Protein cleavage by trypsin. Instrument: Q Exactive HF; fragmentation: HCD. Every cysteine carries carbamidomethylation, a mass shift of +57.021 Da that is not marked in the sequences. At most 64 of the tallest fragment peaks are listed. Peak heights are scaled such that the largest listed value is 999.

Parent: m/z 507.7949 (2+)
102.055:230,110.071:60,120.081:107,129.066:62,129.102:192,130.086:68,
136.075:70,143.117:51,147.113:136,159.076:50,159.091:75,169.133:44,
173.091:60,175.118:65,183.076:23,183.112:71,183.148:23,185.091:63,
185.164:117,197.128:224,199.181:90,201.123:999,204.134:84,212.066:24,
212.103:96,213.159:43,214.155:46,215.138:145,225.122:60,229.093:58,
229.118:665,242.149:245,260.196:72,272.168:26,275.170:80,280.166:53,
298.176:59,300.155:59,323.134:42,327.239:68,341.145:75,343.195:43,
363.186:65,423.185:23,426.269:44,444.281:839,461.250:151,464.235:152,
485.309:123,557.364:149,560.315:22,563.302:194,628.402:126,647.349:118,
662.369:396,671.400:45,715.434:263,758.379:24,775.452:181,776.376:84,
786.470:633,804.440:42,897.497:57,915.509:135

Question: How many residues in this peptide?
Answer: Length: 10 residues.

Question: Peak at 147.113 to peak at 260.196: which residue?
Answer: Spacing 113.083 -> leucine or isoleucine (L/I), residue mass 113.084.

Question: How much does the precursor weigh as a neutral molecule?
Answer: A neutral mass of 1013.575 Da follows from (m/z − 1.00728) × 2.

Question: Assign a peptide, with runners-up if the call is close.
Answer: VEATGLPSLK, 99%

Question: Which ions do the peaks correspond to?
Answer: 201.123 -> a2 | 444.281 -> y4 | 229.118 -> b2 | 786.470 -> y8 | 715.434 -> y7 | 102.055 -> immonium E | 129.102 -> y1-H2O | 557.364 -> y5 | 147.113 -> y1 | 915.509 -> y9 | 260.196 -> y2 | 130.086 -> y1-NH3 | 185.091 -> internal PS | 173.091 -> internal AT | 300.155 -> b3 | 298.176 -> internal LPS | 897.497 -> y9-H2O | 280.166 -> internal LPS-H2O | 159.076 -> internal TG | 426.269 -> y4-H2O | 343.195 -> internal ATGL

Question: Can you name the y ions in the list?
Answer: y1, y2, y4, y5, y7, y8 and y9.

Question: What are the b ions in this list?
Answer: b2 and b3.

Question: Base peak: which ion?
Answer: Identity of m/z 201.123: a2 - the first 2 residues (VE), charge 1+, minus CO.